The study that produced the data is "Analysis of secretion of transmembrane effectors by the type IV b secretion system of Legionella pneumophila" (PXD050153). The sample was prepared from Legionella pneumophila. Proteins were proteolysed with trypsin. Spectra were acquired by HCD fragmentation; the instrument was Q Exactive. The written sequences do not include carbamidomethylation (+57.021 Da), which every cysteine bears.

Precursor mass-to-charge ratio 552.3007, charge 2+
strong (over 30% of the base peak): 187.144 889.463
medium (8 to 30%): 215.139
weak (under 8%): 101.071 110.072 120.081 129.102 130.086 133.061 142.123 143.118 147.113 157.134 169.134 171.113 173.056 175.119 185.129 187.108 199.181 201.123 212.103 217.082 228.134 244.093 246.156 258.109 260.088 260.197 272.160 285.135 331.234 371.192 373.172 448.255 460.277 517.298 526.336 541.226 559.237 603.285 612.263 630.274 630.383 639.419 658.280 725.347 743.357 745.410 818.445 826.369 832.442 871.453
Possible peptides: {"TIGSDLGEAIK": "99%"}
Mods: none
Matched intensity: 77%
Cleavages seen: 9 of 10
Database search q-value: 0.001
Source protein: Sec-independent protein translocase protein TatA (tatA, Q5X0X3)
Protein positions: 29-39
Taxon: Legionella pneumophila
Neutral mass: 1102.587 Da
Assignments: {"147.113": "y1", "260.197": "y2", "331.234": "y3", "460.277": "y4", "517.298": "y5", "630.383": "y6", "745.410": "y7", "832.442": "y8", "889.463": "y9", "215.139": "b2", "272.160": "b3", "129.102": "y1-H2O", "130.086": "y1-NH3", "871.453": "y9-H2O", "187.144": "a2", "143.118": "internal IG-CO", "157.134": "internal AI-CO", "171.113": "internal IG", "185.129": "internal AI", "258.109": "internal GEA", "260.088": "internal GSD", "371.192": "internal LGEA", "373.172": "internal IGSD"}